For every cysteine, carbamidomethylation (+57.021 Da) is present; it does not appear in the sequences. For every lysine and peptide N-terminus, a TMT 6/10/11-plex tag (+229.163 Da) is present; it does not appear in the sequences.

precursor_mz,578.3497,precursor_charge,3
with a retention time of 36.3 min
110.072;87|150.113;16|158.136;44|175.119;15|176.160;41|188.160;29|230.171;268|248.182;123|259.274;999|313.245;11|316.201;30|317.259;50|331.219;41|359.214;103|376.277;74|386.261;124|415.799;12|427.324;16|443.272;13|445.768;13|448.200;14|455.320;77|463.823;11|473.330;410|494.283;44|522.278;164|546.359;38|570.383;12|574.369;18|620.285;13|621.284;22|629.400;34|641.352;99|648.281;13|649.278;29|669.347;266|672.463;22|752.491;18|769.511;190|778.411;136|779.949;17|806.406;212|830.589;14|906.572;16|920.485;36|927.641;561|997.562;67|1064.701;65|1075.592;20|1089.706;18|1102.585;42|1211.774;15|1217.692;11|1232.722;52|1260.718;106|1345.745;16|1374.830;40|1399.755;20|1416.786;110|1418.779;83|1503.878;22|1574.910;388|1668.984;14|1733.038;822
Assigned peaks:
376.28 → y(1)
473.33 → y(2)
830.59 → y(3)
415.80 → y(3)^2+
927.64 → y(4)
1064.70 → y(5)
1211.77 → y(6)
1374.83 → y(7)
359.21 → b(1)
522.28 → b(2)
669.35 → b(3)
806.41 → b(4)
1260.72 → b(6)
455.32 → y(2)-H2O
331.22 → a(1)
494.28 → a(2)
641.35 → a(3)
778.41 → a(4)
1232.72 → a(6)
1733.04 → p
448.20 → internal YFH
110.07 → imm. H
230.17 → intact tag
Peptide: EYFHPKPK
Reliability: 99%
Modified residues: only the fixed ones; Theoretical neutral mass: 1732.0281 Da; Precursor error: -0.5 ppm; Explained intensity: 57%; Bond coverage: 7 of 7; Residues the ladder does not order: none

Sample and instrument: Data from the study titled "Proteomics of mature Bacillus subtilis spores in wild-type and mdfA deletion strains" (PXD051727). The sample derives from Bacillus subtilis PY79. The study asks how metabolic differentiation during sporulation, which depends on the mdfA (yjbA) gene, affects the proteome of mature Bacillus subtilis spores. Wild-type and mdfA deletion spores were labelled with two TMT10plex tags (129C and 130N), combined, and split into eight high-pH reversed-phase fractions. Sample conditions: strain: PY79; material: mature spores; extract: high pH reversed-phase peptide fraction; fraction: 6. Protein cleavage by trypsin. Spectra were acquired on Orbitrap Fusion.